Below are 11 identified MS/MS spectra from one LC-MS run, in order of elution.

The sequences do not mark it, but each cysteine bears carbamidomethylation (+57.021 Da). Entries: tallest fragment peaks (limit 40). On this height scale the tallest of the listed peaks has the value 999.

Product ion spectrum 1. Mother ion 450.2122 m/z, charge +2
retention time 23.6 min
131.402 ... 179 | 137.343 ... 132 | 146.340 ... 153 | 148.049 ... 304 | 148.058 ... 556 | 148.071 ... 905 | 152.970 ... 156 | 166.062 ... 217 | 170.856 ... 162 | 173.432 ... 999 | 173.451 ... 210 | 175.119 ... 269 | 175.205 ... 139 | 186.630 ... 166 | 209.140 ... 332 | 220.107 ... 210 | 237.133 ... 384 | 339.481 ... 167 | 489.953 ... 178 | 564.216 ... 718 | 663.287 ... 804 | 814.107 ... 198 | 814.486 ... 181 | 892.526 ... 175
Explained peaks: 175.119 y1 | 209.140 a2 | 237.133 b2 | 564.216 y5 | 663.287 y6
Best hit: VHVGGCDR
ID confidence: 90%
Modifications: only the fixed ones | Protein match: Thioredoxin reductase 3 (Txnrd3, Q99MD6) | Protein positions: 137-144

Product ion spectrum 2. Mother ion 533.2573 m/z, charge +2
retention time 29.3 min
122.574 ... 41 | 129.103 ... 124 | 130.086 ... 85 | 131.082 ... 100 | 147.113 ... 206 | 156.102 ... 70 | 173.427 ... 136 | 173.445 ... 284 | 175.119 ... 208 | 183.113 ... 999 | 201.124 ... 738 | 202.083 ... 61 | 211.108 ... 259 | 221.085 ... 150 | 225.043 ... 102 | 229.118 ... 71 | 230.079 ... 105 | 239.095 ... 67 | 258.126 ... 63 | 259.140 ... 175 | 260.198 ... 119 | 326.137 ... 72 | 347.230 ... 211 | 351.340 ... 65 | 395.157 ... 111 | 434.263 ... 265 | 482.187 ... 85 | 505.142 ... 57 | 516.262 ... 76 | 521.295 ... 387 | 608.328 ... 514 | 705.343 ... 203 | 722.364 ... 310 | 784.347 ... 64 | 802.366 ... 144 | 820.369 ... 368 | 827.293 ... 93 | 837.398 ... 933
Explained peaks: 129.103 y1-H2O | 130.086 y1-NH3 | 147.113 y1 | 201.124 a2 | 202.083 internal-NS | 211.108 b2-H2O | 229.118 b2 | 230.079 internal-DN | 260.198 y2 | 326.137 b3-H2O | 347.230 y3 | 434.263 y4 | 521.295 y5 | 608.328 y6 | 705.343 y7-NH3 | 722.364 y7 | 820.369 y8-NH3 | 837.398 y8
Best hit: EVDNSSSSLK
ID confidence: 99%
Modifications: none | Protein match: Kinesin-like protein KIF27 (Kif27, Q7M6Z4) | Protein positions: 1278-1287

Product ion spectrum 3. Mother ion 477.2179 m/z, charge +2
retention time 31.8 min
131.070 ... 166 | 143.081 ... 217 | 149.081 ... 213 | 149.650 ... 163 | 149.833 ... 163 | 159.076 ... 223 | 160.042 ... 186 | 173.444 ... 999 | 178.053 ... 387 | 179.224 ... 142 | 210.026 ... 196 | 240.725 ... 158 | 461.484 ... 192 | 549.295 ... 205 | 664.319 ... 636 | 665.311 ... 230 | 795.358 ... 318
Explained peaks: 159.076 b2 | 549.295 y5 | 664.319 y6 | 795.358 y7
Best hit: ASMDSDTVK
ID confidence: 90%
Modifications: none | Protein match: Predicted gene, 57848 (Tsc22d4, Q3U1U6) | Protein positions: 345-353

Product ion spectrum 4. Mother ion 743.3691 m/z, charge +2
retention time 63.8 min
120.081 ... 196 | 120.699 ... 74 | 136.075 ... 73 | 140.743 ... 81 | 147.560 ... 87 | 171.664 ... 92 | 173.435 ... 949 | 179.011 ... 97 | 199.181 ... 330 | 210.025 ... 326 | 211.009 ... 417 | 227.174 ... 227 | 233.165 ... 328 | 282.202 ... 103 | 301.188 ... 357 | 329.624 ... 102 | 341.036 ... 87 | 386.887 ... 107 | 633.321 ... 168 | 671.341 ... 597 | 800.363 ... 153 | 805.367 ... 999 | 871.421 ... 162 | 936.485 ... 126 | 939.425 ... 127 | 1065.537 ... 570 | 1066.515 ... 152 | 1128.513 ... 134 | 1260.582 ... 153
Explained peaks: 199.181 a2 | 227.174 b2 | 301.188 y3 | 671.341 y7 | 800.363 y8 | 871.421 y9 | 1128.513 y11
Best hit: LIMEQAEPEGSPGK
ID confidence: 90%
Modifications: none | Protein match: ATP-dependent RNA helicase TDRD9 (Tdrd9, Q14BI7) | Protein positions: 1355-1368

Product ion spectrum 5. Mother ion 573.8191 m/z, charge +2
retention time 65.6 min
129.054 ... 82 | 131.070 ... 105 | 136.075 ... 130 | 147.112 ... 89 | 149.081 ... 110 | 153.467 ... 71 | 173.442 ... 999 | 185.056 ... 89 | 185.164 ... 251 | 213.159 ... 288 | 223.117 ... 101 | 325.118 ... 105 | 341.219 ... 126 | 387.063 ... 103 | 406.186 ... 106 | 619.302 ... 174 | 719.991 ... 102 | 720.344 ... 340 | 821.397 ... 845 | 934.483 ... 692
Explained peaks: 185.164 a2 | 213.159 b2 | 406.186 y3 | 619.302 y5 | 720.344 y6 | 821.397 y7 | 934.483 y8
Best hit: VLITTNVCAR
ID confidence: 99%
Modifications: only the fixed ones | Protein match: ATP-dependent RNA helicase DDX25 (Ddx25, Q9QY15) | Protein positions: 392-401

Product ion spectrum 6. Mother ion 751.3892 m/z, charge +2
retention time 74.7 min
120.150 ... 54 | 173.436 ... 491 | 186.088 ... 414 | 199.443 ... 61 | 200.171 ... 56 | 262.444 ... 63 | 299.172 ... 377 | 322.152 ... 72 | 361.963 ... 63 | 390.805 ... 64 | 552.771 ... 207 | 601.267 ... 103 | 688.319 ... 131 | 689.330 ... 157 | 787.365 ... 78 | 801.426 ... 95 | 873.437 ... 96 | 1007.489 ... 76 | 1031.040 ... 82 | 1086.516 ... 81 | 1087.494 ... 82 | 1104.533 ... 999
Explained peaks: 186.088 b2 | 299.172 b3 | 552.771 y10 2+ | 601.267 internal-PPYQD | 1007.489 y9 | 1086.516 y10-H2O | 1104.533 y10
Best hit: ANLVPPYQDSVGNK
ID confidence: 90%
Modifications: none | Protein match: Tudor domain-containing protein 6 (Tdrd6, P61407) | Protein positions: 1239-1252

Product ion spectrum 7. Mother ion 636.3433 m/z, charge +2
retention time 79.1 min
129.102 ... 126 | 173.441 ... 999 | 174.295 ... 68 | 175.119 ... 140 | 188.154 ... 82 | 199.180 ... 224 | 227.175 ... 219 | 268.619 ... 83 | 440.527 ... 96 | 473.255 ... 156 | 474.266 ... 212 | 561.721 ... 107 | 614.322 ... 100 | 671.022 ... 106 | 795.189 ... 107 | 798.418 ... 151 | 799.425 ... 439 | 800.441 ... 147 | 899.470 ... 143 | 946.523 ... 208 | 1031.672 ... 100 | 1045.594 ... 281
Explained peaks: 175.119 y1 | 474.266 y4 | 798.418 b8 | 899.470 b9
Best hit: NGPGM[Oxidation]LVLTPTR
ID confidence: 90%
Modifications: oxidation on M5 | Protein match: RNA helicase (Ddx43, D3Z6P9) | Protein positions: 313-324

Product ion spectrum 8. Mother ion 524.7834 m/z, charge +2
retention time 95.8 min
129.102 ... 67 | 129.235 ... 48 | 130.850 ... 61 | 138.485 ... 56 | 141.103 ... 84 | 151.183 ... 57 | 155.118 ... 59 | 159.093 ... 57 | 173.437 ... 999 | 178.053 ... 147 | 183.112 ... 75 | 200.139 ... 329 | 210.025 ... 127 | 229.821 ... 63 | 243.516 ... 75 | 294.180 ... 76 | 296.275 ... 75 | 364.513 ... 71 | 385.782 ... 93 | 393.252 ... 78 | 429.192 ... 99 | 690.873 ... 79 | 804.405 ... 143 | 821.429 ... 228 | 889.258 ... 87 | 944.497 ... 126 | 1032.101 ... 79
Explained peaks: 129.102 y1-H2O | 159.093 immonium W | 200.139 a2 | 294.180 y2 | 393.252 y3 | 429.192 internal-QNW | 804.405 y6-NH3 | 821.429 y6
Best hit: NIQNWVFK
ID confidence: 90%
Modifications: none | Protein match: Dynein axonemal heavy chain 8 (Dnah8, Q91XQ0) | Protein positions: 1714-1721

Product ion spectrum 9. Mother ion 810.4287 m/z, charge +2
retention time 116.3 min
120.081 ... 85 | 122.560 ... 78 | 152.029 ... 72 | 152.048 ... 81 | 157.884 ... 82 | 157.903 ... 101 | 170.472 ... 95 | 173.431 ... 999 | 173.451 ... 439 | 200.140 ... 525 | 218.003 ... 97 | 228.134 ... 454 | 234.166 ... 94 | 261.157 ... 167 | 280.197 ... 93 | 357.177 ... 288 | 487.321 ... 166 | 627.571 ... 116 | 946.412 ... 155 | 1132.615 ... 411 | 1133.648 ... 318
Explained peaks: 200.140 a2 | 228.134 b2 | 261.157 y2 | 357.177 b3 | 487.321 y4 | 946.412 b8-NH3 | 1132.615 y10
Best hit: NIEMPTNYGILINK
ID confidence: 90%
Modifications: none | Protein match: Disintegrin and metalloproteinase domain-containing protein 32 (Adam32, Q8K410) | Protein positions: 162-175

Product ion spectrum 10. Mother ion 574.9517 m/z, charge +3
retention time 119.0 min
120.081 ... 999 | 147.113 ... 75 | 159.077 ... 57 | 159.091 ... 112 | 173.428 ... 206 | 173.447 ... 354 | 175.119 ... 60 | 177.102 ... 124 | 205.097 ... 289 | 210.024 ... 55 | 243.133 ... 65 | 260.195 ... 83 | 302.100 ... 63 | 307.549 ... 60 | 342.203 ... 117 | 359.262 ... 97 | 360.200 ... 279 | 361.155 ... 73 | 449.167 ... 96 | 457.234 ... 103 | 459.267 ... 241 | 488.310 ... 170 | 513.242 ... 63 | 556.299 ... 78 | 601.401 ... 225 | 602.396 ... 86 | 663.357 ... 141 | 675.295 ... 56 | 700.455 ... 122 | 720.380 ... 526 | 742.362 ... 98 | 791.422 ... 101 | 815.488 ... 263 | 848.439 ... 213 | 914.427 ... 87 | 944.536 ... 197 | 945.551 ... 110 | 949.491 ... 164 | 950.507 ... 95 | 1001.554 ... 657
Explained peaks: 120.081 immonium F | 159.077 internal-TG | 159.091 immonium W | 175.119 y1 | 360.200 y3 | 361.155 internal-SCL | 459.267 y4 | 663.357 y6 | 675.295 b6 | 720.380 y7 | 791.422 y8 | 848.439 y9 | 914.427 b9-H2O | 949.491 y10
Best hit: AGWSCLVTGAGGFVGQR
ID confidence: 99%
Modifications: only the fixed ones | Protein match: 3 beta-hydroxysteroid dehydrogenase/Delta 5-->4-isomerase type 1 (Hsd3b1, P24815) | Protein positions: 2-18
Probably mixed in: FGEDVLEVIK [z=2] - 147.113 y1 | 205.097 b2 | 449.167 b4 | 488.310 y4 | 815.488 y7 | 944.536 y8 | 1001.554 y9

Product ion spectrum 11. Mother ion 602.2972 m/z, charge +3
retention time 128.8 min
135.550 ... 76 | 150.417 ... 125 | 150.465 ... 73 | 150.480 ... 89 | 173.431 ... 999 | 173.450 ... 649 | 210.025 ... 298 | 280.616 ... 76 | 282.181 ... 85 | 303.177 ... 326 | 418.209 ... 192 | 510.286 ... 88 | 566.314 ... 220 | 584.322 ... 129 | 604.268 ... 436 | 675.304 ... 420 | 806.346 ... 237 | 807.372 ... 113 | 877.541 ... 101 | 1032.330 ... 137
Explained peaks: 282.181 b3-H2O | 303.177 y2 | 604.268 y5 | 675.304 y6 | 806.346 y7
Best hit: LSVIEVAASEMAADDQR
ID confidence: 90%
Modifications: none | Protein match: Protein phosphatase Slingshot homolog 2 (Ssh2, Q5SW75) | Protein positions: 689-705

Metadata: The origin of the sample is Mus musculus. Immunoprecipitation of SLX/SLXL1 from mouse testis lysate followed by mass spectrometry. Testes from wild type, Slx knockout, Slxl1 knockout and double knockout males were compared to identify interacting proteins. Testis lysate IP with SLX/SLXL1 antibody on protein A Dynabeads, on-bead trypsin digestion, C18 desalting, nano LC (C18 50 cm, 180 min gradient), Orbitrap Fusion, data-dependent CID. Sample conditions: material: testis lysate; treatment: SLX/SLXL1 antibody immunoprecipitation. The peptides result from digestion with trypsin. Fragmentation used: HCD.